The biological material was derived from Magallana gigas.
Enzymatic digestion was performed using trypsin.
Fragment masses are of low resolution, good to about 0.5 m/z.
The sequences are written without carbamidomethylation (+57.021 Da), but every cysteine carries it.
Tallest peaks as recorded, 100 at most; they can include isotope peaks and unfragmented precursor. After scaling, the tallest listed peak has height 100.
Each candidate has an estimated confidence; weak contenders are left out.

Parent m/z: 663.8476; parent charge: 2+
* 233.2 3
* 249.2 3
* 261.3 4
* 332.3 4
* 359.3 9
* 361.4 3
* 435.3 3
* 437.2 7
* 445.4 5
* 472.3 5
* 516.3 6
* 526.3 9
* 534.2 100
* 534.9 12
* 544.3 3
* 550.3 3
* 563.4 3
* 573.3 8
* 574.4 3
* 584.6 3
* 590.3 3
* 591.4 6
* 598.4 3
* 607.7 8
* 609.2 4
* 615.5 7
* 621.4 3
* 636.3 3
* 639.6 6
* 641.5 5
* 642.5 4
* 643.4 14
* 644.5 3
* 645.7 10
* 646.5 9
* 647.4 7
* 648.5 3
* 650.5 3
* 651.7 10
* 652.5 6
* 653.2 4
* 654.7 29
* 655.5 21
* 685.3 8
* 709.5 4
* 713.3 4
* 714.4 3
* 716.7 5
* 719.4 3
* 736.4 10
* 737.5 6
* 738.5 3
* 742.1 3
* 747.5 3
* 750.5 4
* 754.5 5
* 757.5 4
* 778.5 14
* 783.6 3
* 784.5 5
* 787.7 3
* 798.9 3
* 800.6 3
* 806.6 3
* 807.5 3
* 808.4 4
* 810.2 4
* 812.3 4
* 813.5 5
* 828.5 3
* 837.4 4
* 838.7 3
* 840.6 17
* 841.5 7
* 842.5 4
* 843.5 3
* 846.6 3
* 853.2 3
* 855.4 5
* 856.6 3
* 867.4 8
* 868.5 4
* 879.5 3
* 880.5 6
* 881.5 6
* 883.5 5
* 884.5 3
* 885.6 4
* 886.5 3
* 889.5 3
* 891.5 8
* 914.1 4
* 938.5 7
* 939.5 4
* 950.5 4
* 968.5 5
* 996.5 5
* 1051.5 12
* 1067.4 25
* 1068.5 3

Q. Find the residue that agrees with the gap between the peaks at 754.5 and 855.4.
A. gap=100.9; residue=threonine (T); residue mass=101.0

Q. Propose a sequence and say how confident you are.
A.
#1 LAGFAMYTLPSR | almost certain, 99%

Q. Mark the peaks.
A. y3 = 359.3 | y4 = 472.3 | y6 = 736.4 | y7 = 867.4 | y8 = 938.5 | y11++ = 607.7 | b6 = 591.4 | b7 = 754.5 | b8 = 855.4 | b9 = 968.5 | y6-NH3 = 719.4 | y9-H2O = 1067.4 | y9-H2O++ = 534.2 | b8-H2O = 837.4 | b9-H2O = 950.5 | precursor-H2O++ = 654.7 | y6 iso1 = 737.5 | b8 iso1 = 856.6 | y7 iso1 = 868.5 | y8 iso1 = 939.5

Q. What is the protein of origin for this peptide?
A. Glycolipid transfer protein domain-containing protein 1 (CGI_10023245, K1RS80), residues 150 to 161; the same sequence is also encoded elsewhere (other genes: 3).

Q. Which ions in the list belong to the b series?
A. b6, b7, b8 and b9.

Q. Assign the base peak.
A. It is y9-H2O++ at m/z 534.2: the last 9 residues (FAMYTLPSR), charge 2+ after loss of water.

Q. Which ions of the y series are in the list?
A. y3, y4, y6, y7, y8 and y11.